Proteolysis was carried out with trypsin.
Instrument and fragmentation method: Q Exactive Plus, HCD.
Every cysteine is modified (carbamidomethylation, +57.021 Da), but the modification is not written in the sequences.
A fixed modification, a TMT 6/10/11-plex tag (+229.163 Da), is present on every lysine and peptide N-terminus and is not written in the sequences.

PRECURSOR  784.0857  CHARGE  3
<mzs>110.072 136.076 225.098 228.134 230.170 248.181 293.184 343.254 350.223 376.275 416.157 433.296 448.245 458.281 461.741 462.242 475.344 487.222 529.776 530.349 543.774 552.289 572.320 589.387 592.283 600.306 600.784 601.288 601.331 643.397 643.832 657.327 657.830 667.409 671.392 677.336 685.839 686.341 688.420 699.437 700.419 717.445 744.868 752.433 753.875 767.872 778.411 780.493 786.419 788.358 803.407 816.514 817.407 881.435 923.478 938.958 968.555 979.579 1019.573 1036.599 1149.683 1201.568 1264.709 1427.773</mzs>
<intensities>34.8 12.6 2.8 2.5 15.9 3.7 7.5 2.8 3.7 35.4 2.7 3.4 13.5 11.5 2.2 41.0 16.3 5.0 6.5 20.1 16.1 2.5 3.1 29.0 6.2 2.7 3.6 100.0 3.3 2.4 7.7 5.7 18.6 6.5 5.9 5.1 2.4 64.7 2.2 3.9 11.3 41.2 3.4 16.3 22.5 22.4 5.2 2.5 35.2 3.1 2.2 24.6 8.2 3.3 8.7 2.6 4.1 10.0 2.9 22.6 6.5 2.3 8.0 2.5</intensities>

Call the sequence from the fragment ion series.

Precursor at m/z 784.0857 and 3+, hence neutral mass 2349.235 Da.

y ladder (C-terminus first), start = water + proton (19.018):
y1 376.275: +357.257 = K(+229.16)
y2 475.344: +99.069 = V
y3 589.387: +114.043 = N
y4 717.445: +128.058 = Q
y5 816.514: +99.069 = V
y6 979.579: +163.065 = Y
y7 1036.599: +57.020 = G
y8 1149.683: +113.084 = L/I
y9 1264.709: +115.026 = D
y10 1427.773: +163.064 = Y
What remains between the final y ion and the whole peptide (MH+)? 922.47 = residues left unassigned

b ions: N-terminus first, starting mass one proton (1.007):
b1 343.254: +342.247 = L/I with the terminal +229.16
b2 458.281: +115.027 = D
b ion 572.320: +114.039 = a mass that would fit N, or G + G
b ion 671.392: +99.072 = V
b ion 786.419: +115.027 = D
b ion 923.478: +137.059 = H
b ion 1201.568: +278.090 = perhaps D + Y, or F + M, or M + M(+15.99) (order unknown)

The steps fix LD<114.039>VDHYDLGYVQNVK, where a mass stands for residues that they leave open. I and L are not distinguished.

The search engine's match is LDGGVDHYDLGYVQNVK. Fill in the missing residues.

Gap 114.039 -> GG (114.043)
Whole peptide: calculated 2349.237 Da, measured 2349.235.

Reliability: 99%
What each peak is:
ion	m/z
y1	376.275
y2	475.344
y3	589.387
y4	717.445
y5	816.514
y6	979.579
y7	1036.599
y8	1149.683
y9	1264.709
y10	1427.773
b1	343.254
b2	458.281
b4	572.320
b5	671.392
b6	786.419
b7	923.478
b7^2	462.242
b8^2	543.774
b9	1201.568
b9^2	601.288
b10^2	657.830
b11^2	686.341
b12^2	767.872
b13^2	817.407
b14^2	881.435
y4-18	699.437
y4-17	700.419
y7-17	1019.573
b9-18^2	592.283
b11-18^2	677.336
a5	643.397
parent-17^3	778.411
VQ internal	228.134
DHY internal	416.157
immonium H	110.072
immonium Y	136.076
whole tag	230.170